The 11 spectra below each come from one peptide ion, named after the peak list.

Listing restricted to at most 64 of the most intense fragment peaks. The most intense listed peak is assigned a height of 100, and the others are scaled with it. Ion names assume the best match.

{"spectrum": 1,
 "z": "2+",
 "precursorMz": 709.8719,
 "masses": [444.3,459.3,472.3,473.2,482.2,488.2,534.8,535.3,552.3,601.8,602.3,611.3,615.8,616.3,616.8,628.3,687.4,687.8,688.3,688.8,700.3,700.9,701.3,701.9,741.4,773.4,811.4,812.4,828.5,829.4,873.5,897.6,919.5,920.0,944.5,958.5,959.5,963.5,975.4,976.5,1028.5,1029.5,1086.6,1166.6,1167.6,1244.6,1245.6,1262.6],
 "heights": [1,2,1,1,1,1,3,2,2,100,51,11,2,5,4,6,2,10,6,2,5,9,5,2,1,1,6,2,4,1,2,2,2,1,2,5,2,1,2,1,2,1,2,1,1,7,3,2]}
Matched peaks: 628.3 y(5), 828.5 y(7), 552.3 y(9)(2+), 601.8 y(10)(2+), 1244.6 b(11), 611.3 y(5)-NH3, 811.4 y(7)-NH3, 958.5 y(8)-NH3, 700.9 precursor-H2O(2+), 812.4 y(7)-NH3 iso1, 829.4 y(7) iso1, 1245.6 b(11) iso1
Candidate: TDVQFSIPARER [high, 99%]

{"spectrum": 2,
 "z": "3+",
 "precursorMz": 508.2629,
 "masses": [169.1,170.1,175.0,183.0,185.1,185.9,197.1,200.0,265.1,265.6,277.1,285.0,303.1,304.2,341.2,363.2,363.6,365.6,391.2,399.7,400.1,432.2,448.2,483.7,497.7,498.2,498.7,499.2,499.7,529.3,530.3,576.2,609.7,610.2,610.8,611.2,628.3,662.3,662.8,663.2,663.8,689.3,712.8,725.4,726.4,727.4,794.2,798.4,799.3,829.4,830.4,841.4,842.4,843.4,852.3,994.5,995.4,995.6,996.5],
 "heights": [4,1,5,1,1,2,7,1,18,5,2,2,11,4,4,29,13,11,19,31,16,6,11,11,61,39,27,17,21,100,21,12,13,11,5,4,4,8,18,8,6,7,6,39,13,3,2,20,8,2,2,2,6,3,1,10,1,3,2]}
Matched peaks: 175.0 y(1), 432.2 y(4), 529.3 y(5), 628.3 y(6), 725.4 y(7), 363.2 y(7)(2+), 662.8 y(12)(2+), 798.4 b(7), 400.1 b(7)(2+), 448.2 b(8)(2+), 994.5 b(9), 497.7 b(9)(2+), 391.2 b(7)-NH3(2+) or b(7)-H2O(2+), 610.2 b(12)(2+) or y(6)-H2O, 530.3 y(5) iso1, 799.3 b(7) iso1, 995.4 b(9) iso1
Candidate: AQQRQDAPVPAGER [high, 99%]

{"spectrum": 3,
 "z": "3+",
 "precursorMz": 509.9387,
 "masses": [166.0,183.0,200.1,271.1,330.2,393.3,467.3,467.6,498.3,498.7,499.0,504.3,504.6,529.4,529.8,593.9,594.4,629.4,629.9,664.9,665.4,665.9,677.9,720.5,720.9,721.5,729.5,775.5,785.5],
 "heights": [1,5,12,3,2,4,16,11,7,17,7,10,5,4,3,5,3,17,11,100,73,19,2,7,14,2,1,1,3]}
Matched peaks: 785.5 y(7), 393.3 y(7)(2+), 529.4 y(10)(2+), 593.9 y(11)(2+), 629.4 y(12)(2+), 664.9 y(13)(2+), 200.1 b(2), 271.1 b(3), 183.0 b(2)-NH3, 504.3 precursor-H2O(3+)
Candidate: AQAAESGKPAEIVEK [fairly high, 90%]

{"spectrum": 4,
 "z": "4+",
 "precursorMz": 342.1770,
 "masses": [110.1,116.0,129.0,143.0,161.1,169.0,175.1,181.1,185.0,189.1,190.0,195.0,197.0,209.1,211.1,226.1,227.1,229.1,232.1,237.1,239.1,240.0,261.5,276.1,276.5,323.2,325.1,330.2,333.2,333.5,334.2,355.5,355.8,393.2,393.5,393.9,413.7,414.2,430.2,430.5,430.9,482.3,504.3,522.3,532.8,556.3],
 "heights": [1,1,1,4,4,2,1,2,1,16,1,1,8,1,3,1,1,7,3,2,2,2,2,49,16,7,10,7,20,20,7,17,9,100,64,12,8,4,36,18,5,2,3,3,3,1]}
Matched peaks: 232.1 y(2), 413.7 y(8)(2+), 276.1 y(8)(3+), 482.3 y(9)(2+), 532.8 y(10)(2+), 355.8 y(10)(3+), 393.2 y(11)(3+), 189.1 b(2), 522.3 b(5)-H2O, 161.1 a(2)
Candidate: STITHPASTTHGR [high, 99%]

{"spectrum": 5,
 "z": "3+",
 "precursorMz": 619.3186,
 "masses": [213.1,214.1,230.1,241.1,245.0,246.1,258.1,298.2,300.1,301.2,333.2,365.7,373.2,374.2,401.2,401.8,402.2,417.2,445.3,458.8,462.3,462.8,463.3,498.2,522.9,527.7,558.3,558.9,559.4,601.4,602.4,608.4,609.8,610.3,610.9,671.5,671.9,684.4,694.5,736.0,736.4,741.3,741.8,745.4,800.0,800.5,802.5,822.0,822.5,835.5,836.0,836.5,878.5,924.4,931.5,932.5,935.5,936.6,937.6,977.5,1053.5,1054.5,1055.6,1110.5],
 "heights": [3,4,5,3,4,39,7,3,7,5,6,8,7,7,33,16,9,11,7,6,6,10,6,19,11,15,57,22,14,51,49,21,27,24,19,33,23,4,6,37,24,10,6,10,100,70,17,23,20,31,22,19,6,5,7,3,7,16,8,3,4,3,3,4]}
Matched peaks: 417.2 y(3), 401.2 y(6)(2+), 458.8 y(7)(2+), 522.9 y(8)(2+), 558.3 y(9)(2+), 671.5 y(11)(2+), 736.0 y(12)(2+), 800.0 y(13)(2+), 835.5 y(14)(2+), 258.1 b(2), 741.3 b(6), 498.2 b(4)-NH3, 610.3 b(5)-H2O, 230.1 a(2)
Candidate: WAQELLAQDIRDNQR [high, 99%]

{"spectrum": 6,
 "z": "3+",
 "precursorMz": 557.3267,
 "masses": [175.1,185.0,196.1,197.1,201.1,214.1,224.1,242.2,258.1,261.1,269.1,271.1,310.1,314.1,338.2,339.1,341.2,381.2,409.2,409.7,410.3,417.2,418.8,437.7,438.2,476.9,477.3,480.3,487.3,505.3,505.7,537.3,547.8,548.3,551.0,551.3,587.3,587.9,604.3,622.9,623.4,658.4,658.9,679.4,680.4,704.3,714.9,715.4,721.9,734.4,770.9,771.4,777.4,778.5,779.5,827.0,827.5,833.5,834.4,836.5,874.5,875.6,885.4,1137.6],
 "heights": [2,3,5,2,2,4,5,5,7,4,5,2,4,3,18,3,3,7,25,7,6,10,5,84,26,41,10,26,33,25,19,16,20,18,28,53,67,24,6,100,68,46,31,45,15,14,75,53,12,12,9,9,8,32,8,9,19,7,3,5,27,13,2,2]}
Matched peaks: 258.1 y(4)(2+), 777.4 y(6), 874.5 y(7), 437.7 y(7)(2+), 487.3 y(8)(2+), 587.3 y(10)(2+), 622.9 y(11)(2+), 658.4 y(12)(2+), 714.9 y(13)(2+), 476.9 y(13)(3+), 771.4 y(14)(2+), 242.2 b(2), 224.1 b(2)-H2O, 338.2 b(3)-NH3, 409.2 b(4)-NH3, 480.3 b(5)-NH3, 1137.6 b(11)-H2O, 214.1 a(2), 704.3 b(13)-H2O(2+) or b(13)-NH3(2+), 875.6 y(7) iso1
Candidate: QILAAAEVPFDIRVK [high, 99%]

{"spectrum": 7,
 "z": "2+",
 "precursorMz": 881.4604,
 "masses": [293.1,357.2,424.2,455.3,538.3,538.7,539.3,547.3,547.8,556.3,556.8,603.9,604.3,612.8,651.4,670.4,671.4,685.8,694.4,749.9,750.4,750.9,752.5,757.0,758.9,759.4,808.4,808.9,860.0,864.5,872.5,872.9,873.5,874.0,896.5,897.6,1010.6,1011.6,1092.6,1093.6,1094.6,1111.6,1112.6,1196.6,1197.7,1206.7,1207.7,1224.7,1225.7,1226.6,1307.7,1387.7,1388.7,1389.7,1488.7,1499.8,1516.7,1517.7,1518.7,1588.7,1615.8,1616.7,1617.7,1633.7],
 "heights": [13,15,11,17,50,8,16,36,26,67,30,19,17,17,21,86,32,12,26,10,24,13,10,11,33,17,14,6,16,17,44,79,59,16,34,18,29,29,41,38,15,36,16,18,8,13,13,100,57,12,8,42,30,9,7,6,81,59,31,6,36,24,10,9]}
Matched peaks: 538.3 y(4), 651.4 y(5), 752.5 y(6), 1092.6 y(9), 1206.7 y(10), 1307.7 y(11), 455.3 b(4), 556.3 b(5), 670.4 b(6), 896.5 b(8), 1010.6 b(9), 1111.6 b(10), 1224.7 b(11), 612.8 b(11)(2+), 1387.7 b(12), 694.4 b(12)(2+), 1516.7 b(13), 758.9 b(13)(2+), 1615.8 b(14), 808.4 b(14)(2+), 357.2 y(3)-H2O, 750.4 b(7)-NH3, 1207.7 b(11)-NH3, 1499.8 b(13)-NH3, 1196.6 a(11), 1488.7 a(13), 603.9 y(10)(2+) or b(11)-H2O(2+), 872.9 precursor-H2O(2+), 671.4 b(6) iso1, 897.6 b(8) iso1, 1112.6 b(10) iso1, 1225.7 b(11) iso1, 1388.7 b(12) iso1, 1517.7 b(13) iso1, 1616.7 b(14) iso1
Candidate: RQAVTNPENTIYEVK [high, 99%]

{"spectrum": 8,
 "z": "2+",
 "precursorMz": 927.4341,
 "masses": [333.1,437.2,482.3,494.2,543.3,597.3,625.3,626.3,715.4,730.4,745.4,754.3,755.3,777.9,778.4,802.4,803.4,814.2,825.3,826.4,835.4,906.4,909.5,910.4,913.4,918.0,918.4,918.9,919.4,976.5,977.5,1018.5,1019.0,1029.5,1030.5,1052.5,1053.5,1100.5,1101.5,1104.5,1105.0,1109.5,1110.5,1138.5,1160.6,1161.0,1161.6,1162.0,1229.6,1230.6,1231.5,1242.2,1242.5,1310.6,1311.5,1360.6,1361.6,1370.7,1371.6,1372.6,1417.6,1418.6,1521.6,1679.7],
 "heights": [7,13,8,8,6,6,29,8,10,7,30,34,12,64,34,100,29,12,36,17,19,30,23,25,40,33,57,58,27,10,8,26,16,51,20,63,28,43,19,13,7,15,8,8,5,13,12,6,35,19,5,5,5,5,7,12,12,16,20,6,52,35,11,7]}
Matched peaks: 333.1 y(3), 745.4 y(6), 802.4 y(7), 1029.5 y(9), 1100.5 y(10), 1229.6 y(11), 1360.6 y(12), 1417.6 y(13), 777.9 y(14)(2+), 835.4 y(15)(2+), 437.2 b(4), 494.2 b(5), 625.3 b(6), 754.3 b(7), 825.3 b(8), 1052.5 b(10), 1109.5 b(11), 1521.6 b(14), 1679.7 b(16), 913.4 y(8)-NH3, 906.4 b(9)-H2O, 597.3 a(6), 918.9 precursor-H2O(2+), 626.3 b(6) iso1, 755.3 b(7) iso1, 803.4 y(7) iso1, 826.4 b(8) iso1, 1030.5 y(9) iso1, 1053.5 b(10) iso1, 1101.5 y(10) iso1, 1110.5 b(11) iso1, 1230.6 y(11) iso1, 1361.6 y(12) iso1, 1418.6 y(13) iso1
Candidate: ALDHGMEAVQGPWESAR [high, 99%]

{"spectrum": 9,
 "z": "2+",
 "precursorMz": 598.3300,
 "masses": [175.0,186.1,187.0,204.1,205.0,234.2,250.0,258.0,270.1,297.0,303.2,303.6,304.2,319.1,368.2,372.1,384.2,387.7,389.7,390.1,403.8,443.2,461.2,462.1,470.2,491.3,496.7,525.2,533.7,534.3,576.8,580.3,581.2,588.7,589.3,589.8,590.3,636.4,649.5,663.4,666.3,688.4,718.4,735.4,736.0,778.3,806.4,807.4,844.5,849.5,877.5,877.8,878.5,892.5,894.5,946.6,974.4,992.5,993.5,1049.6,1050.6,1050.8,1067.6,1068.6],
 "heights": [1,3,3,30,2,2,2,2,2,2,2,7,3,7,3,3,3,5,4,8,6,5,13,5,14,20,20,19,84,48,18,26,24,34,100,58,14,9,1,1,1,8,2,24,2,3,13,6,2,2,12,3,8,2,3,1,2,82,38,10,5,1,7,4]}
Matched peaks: 204.1 y(2), 319.1 y(3), 390.1 y(4), 461.2 y(5), 688.4 y(8), 636.4 b(6), 735.4 b(7), 368.2 b(7)(2+), 806.4 b(8), 877.5 b(9), 992.5 b(10), 496.7 b(10)(2+), 1049.6 b(11), 525.2 b(11)(2+), 186.1 y(2)-H2O, 372.1 y(4)-H2O, 443.2 y(5)-H2O, 491.3 b(4)-NH3, 718.4 b(7)-NH3, 849.5 a(9), 589.3 precursor-H2O(2+), 462.1 y(5) iso1, 807.4 b(8) iso1, 993.5 b(10) iso1, 1050.6 b(11) iso1
Candidate: LTHRGAVAADGK [high, 99%]

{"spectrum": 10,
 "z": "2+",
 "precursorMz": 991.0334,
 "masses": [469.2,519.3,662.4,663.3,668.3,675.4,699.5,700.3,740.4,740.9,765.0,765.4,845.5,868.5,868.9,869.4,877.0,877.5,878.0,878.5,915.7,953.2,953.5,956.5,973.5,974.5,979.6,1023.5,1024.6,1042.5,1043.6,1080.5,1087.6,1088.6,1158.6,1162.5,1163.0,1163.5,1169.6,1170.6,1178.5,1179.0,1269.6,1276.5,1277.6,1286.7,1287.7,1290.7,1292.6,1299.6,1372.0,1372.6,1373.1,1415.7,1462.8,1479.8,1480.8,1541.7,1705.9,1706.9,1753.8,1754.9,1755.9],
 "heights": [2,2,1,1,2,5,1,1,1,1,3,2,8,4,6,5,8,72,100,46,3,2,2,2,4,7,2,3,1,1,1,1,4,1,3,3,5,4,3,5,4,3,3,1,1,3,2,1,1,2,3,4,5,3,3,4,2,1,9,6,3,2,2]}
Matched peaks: 519.3 y(5), 675.4 y(6), 845.5 y(8), 974.5 y(9), 1087.6 y(10), 1158.6 y(11), 1286.7 y(12), 1415.7 y(13), 765.0 y(14)(2+), 878.0 y(16)(2+), 1462.8 b(13), 1705.9 b(16), 956.5 y(9)-H2O, 1269.6 y(12)-NH3, 868.9 y(16)-H2O(2+), 877.5 b(8)-NH3, 1088.6 y(10) iso1, 1287.7 y(12) iso1, 1706.9 b(16) iso1
Candidate: LLPEIEQALEGLRAGDEK [high, 99%]

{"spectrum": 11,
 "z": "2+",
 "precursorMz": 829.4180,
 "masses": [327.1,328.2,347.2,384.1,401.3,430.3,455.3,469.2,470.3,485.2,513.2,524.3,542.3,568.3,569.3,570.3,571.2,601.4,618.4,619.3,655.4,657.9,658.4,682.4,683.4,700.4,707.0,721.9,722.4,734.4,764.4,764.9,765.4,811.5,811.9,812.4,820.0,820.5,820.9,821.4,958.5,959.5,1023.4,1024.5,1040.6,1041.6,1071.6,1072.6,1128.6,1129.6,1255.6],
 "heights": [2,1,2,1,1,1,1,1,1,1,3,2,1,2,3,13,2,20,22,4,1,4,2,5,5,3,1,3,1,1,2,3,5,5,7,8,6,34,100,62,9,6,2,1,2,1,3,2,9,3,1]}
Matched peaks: 347.2 y(3), 618.4 y(6), 958.5 y(9), 1071.6 y(10), 1128.6 y(11), 657.9 y(12)(2+), 721.9 y(14)(2+), 765.4 y(15)(2+), 700.4 b(7), 1040.6 b(10), 601.4 y(6)-NH3, 812.4 y(8)-H2O, 513.2 b(5)-NH3, 569.3 b(6)-H2O, 570.3 b(6)-NH3, 682.4 b(7)-H2O, 811.5 b(8)-NH3, 820.5 precursor-H2O(2+), 571.2 b(6)-NH3 iso1, 619.3 y(6) iso1, 959.5 y(9) iso1, 1041.6 b(10) iso1, 1072.6 y(10) iso1, 1129.6 y(11) iso1
Candidate: QSGAWGLKPDAAEATR [high, 99%]

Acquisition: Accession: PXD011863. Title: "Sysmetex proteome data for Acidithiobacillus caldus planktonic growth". Source organism: Acidithiobacillus caldus. The proteins had been digested by trypsin. Tandem mass spectra were obtained on LTQ Orbitrap Elite. Low-resolution MS/MS; allow 0.5 m/z on fragment masses.